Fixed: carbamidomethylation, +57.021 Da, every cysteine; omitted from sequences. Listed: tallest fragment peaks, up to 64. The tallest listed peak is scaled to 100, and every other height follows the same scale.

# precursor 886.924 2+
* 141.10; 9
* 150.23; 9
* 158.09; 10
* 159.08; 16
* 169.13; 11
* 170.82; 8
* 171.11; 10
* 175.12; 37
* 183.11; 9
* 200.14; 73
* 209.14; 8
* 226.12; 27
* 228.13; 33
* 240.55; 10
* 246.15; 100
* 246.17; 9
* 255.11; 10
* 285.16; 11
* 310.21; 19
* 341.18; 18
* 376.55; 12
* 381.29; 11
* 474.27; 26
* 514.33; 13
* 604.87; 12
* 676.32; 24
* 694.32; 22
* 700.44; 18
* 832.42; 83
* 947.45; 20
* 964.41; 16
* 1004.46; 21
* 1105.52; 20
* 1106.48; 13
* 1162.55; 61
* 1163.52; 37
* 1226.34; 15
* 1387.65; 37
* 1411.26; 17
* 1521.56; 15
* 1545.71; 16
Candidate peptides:
- NIGTPQGTGDGVSDIDAR - 0.99
Elemental formula: C71H117N23O30
Theoretical neutral mass: 1771.8337 Da
Share of listed intensity explained: 68%
Cleavages seen: 12 of 17
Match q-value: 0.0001
Species: Madurella mycetomatis
Order taken from the database: N1-I2, P5-Q6, G11-V12, S13-D14, I15-D16
Explained peaks:
- 158.09: y1-NH3
- 159.08: GT internal
- 171.11: IG internal
- 175.12: y1
- 200.14: a2
- 226.12: PQ internal
- 228.13: b2
- 246.15: y2
- 285.16: b3
- 474.27: y4
- 676.32: y6
- 694.32: y14^2
- 832.42: y8
- 947.45: y9
- 1004.46: y10
- 1105.52: y11
- 1162.55: y12
- 1387.65: y14
- 1545.71: y16

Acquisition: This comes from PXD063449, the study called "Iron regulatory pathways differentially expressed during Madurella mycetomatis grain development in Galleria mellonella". The sample originates from Madurella mycetomatis. Madurella mycetomatis grain formation was studied in a Galleria mellonella larval infection model by transcriptomics. The sample: strain: MM55; material: mycelia; treatment: iron limitation; time: 7 days; medium: iron-deplete yeast nitrogen base with glucose and glutamine, pH 6.5; extract: SDS lysate, FASP tryptic digest. Protein digestion was performed with trypsin. Tandem mass spectra were obtained on Q Exactive by means of HCD fragmentation.